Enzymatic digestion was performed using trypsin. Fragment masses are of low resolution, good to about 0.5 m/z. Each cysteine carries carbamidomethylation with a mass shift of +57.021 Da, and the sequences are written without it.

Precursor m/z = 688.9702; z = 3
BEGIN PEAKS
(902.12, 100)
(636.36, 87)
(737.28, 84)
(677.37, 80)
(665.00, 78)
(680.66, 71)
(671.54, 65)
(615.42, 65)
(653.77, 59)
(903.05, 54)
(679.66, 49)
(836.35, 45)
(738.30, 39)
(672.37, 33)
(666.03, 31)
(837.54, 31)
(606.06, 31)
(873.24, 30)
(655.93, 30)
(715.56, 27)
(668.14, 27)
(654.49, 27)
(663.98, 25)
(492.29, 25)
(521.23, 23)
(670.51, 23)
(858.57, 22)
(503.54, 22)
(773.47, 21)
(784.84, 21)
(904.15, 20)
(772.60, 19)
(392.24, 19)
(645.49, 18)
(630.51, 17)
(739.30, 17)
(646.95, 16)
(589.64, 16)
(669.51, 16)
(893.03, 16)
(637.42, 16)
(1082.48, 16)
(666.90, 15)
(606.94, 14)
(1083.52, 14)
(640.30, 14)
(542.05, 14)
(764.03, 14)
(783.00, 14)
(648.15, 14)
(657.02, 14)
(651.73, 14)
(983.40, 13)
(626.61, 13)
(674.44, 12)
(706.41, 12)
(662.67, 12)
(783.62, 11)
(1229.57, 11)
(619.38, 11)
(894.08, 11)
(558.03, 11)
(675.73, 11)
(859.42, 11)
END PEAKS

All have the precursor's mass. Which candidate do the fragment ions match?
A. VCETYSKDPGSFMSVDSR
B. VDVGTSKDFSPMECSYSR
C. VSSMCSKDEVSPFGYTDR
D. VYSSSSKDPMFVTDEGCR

D: VYSSSSKDPMFVTDEGCR. Per candidate, the matched b and y ions number 7 for A, 3 for B, 5 for C and 20 for D.

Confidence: 99%
Fragment annotation:
y3 392.24
y4 521.23
y5 636.36
y6 737.28
y7 836.35
y8^2 492.29
y9^2 558.03
y11^2 663.98
y15^2 858.57
y16^2 902.12
b10 1082.48
b10^2 542.05
b11 1229.57
b11^2 615.42
b12^2 665.00
b13^2 715.56
b13-H2O^2 706.41
b14-H2O^2 764.03
b12-H2O^2 or y17^3 655.93
y8 or y17^2 983.40
y5 iso1 637.42
y6 iso1 738.30